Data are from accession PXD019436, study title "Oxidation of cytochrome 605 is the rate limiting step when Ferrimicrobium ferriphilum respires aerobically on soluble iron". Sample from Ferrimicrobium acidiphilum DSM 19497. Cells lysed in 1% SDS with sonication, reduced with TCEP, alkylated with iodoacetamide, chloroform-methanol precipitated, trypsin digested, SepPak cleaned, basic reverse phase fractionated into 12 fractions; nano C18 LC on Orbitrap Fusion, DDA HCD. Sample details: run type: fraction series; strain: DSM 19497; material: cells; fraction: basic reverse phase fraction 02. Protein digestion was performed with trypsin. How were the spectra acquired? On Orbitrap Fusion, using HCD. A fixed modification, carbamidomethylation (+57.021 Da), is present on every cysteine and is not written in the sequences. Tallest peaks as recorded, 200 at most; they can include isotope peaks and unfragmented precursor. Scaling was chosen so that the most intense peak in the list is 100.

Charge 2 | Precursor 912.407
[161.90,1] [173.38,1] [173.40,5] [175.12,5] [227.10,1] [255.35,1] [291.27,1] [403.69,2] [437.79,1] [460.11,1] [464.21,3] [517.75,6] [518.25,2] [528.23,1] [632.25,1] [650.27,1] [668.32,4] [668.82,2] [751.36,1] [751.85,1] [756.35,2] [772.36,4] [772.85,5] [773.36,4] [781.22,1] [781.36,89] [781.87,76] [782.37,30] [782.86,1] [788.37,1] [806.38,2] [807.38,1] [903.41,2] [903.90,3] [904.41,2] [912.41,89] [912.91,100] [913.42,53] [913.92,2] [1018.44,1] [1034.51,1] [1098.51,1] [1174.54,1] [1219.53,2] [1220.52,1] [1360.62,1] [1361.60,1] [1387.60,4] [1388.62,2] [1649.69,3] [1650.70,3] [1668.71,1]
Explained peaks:
175.12: y1
464.21: y4
650.27: y6
806.38: y7
517.75: y9++
668.32: y12++
781.36: y14++
903.41: b8
1018.44: b9
1174.54: b10
1360.62: b12
1649.69: b15
788.37: y7-H2O
1219.53: y11-NH3
772.36: y14-H2O++
772.85: y14-NH3++
903.90: precursor-NH3++
912.41: precursor++
227.10: internal PE
528.23: internal PEVSD
518.25: y9++ iso1
668.82: y12++ iso1
773.36: y14-NH3++ iso1
781.87: y14++ iso1
782.37: y14++ iso2
782.86: y14++ iso3
807.38: y7 iso1
904.41: precursor-NH3++ iso1
912.91: precursor++ iso1
913.42: precursor++ iso2
913.92: precursor++ iso3
1650.70: b15 iso1
Shortlist: {"FDPEVSDLDRGESSDR": 0.99}
Theoretical neutral mass: 1822.7969 Da | Matched intensity: 95% | Cleavages seen: 8 of 15 | Protein match: NAD-specific glutamate dehydrogenase (gdhB, A0A0D8FYP6) | Protein's organism: Ferrimicrobium acidiphilum | Neutral mass: 1822.799 Da